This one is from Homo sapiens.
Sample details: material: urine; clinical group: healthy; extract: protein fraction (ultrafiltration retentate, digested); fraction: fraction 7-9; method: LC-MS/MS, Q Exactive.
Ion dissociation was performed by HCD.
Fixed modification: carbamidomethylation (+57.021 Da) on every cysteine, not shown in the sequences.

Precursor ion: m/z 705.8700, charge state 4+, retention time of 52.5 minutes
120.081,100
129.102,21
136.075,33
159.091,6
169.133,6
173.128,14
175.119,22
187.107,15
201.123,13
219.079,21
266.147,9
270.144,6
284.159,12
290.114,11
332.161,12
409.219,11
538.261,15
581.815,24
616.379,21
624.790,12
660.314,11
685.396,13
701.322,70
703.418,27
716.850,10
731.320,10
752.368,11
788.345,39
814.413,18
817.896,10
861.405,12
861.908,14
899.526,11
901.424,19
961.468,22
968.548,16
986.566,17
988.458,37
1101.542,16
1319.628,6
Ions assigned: 175.12 is y1 +R, 731.32 is y6, 788.35 is y7 +G, 901.42 is y8 +L, 988.46 is y9 +S, 1101.54 is y10 +L, 624.79 is y11^2+ +M[Oxidation], 1319.63 is y12 +A, 660.31 is y12^2+, 716.85 is y13^2+ +L, 752.37 is y14^2+ +A, 817.90 is y15^2+ +M, 861.41 is y16^2+ +S, 961.47 is y18^2+ +SI, 616.38 is b5, 703.42 is b6 +S, 899.53 is b8 +PV, 986.57 is b9 +S, 685.40 is b6-H2O, 968.55 is b9-H2O, 173.13 is int IS-CO, 187.11 is int VS, 201.12 is int IS, 219.08 is int SM, 266.15 is int SPV-H2O, 284.16 is int SPV, 290.11 is int SMA, 332.16 is int ISM, 120.08 is imm F, 861.91 is y16^2+ isotope
Call: KNIFISPVSISMALAM[Oxidation]LSLGTCGHTR
Assignment confidence: confident
Modifications: oxidation on M16 | Monoisotopic mass: 2819.4496 Da | Matched intensity: 73% | Bond coverage: 16 of 25 | Source protein: Corticosteroid-binding globulin (SERPINA6, P08185) | Location: 61-86 | Taxon: Homo sapiens | Residues whose order the peaks leave open: K1-I5, P7-V8, T21-T25